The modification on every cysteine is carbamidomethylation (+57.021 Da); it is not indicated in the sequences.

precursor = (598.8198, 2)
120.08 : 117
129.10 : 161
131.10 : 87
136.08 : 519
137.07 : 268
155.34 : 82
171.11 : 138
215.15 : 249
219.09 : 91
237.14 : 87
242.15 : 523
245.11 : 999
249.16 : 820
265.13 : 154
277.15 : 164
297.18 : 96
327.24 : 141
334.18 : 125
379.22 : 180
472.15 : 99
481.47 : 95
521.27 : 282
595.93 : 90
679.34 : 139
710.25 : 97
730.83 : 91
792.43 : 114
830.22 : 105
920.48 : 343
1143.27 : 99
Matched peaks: 521.27 [y4], 679.34 [y6 +GT], 792.43 [y7 +I], 920.48 [y9 +GA], 277.15 [b2 +YI], 334.18 [b3 +G], 129.10 [y1-H2O], 249.16 [a2], 242.15 [int IGA], 136.08 [immonium Y]
Sequence: YIGAIGTPYNK
Match probability: 0.99
Modified residues: none; Monoisotopic mass: 1195.6237 Da; Error: +1.1 ppm; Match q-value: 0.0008; Order not shown by the fragments: Y1-I2, G6-T7, P8-K11

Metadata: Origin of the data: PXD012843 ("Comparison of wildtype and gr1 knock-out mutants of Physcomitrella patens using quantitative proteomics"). Species sampled: Physcomitrium patens. Digestion was done with trypsin. The spectra come from Q Exactive, and fragmentation was by HCD.